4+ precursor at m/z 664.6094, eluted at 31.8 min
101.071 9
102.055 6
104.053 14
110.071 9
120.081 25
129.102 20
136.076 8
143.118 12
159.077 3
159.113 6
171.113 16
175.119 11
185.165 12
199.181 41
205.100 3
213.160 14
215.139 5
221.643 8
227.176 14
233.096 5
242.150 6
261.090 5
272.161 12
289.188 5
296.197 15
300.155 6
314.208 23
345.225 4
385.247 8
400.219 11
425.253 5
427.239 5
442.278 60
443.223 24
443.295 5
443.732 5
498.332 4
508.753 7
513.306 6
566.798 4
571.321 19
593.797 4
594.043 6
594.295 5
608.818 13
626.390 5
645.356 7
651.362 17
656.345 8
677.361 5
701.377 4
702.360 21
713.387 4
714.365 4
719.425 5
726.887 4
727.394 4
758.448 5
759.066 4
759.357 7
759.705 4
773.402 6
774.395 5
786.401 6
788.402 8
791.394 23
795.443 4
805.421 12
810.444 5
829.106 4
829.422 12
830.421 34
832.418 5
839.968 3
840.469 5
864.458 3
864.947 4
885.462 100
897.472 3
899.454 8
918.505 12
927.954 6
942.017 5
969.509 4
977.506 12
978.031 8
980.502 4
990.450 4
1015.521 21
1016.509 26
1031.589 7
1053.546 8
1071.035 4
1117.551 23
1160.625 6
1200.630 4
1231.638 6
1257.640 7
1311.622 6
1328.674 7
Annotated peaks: 175.119 (y1+); 345.225 (y3+); 442.278 (y4+); 221.643 (y4++); 571.321 (y5+); 702.360 (y6+); 773.402 (y7+); 830.421 (y8+); 1311.622 (y12+); 1015.521 (y19++); 227.176 (b2+); 385.247 (b4+); 498.332 (b5+); 626.390 (b6+); 839.968 (b16++); 942.017 (b18++); 425.253 (y4-NH3+); 1071.035 (y20-NH3++); 199.181 (a2+); 272.161 (int. ITG); 400.219 (int. TGLQ); 101.071 (imm Q); 102.055 (imm E); 104.053 (imm M); 110.071 (imm H); 120.081 (imm F); 136.076 (imm Y); 840.469 (b16++ isotope)
Best candidate: IITGLQPSGKLHVGNYFGAMEPAVR
Match confidence: 99%
Calculated mass: 2654.4003 Da
Precursor error: +3.1 ppm
Explained intensity: 36%
Source protein: Tryptophan--tRNA ligase (trpS, B2ULC6)
Residues: 3-27
Measured neutral mass: 2654.408 Da
Residues whose order the peaks leave open: T3-G4, P7-V13, G14-Y16, A23-V24

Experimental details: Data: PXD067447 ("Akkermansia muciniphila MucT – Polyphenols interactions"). Sampled organism(s): Akkermansia muciniphila ATCC BAA-835. The sample: strain: MucT (ATCC BAA-835); material: cells; medium: basal medium; treatment: vehicle control; time: 21 h. Proteins were cut into peptides with trypsin. These are HCD spectra acquired on Orbitrap Exploris 480.